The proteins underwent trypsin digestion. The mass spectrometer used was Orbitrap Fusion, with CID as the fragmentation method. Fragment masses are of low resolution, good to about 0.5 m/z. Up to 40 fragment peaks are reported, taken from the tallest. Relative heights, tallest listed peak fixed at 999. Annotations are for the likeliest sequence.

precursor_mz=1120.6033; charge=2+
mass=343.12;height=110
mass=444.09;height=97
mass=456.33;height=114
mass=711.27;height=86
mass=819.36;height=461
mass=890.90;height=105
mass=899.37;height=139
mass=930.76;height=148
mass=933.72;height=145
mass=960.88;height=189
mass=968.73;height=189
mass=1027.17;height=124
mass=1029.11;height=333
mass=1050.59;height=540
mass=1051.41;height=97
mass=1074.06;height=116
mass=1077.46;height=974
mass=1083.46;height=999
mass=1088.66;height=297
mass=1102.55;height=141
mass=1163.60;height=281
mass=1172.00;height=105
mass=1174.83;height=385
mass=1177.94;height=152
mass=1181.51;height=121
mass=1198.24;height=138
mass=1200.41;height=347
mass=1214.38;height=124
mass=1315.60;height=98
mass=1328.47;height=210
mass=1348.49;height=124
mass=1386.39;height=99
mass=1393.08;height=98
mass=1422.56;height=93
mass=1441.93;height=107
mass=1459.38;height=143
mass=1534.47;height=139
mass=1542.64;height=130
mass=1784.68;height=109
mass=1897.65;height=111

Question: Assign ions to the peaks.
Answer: b1 at 343.12 | b2 at 456.33 | y10^2 at 711.27 | b5 at 819.36 | b7 at 1050.59 | b7 isotope at 1051.41 | y7 at 1077.46 | b8 at 1163.60 | y11 at 1534.47 | y13 at 1784.68 | y14 at 1897.65

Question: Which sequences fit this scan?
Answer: [TMT6plex]-LISYLAC[Carbamidomethyl]IPSEEVC[Carbamidomethyl]K[TMT6plex], very high, 98%

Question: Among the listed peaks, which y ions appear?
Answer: y7, y10, y11, y13 and y14.

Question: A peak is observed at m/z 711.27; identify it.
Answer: m/z 711.27 represents y10^2, namely the last 10 residues (ACIPSEEVCK), charge 2+.

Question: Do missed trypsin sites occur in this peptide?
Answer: No missed cleavages.

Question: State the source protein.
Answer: Triple functional domain protein (TRIO, O75962), residues 107 to 121.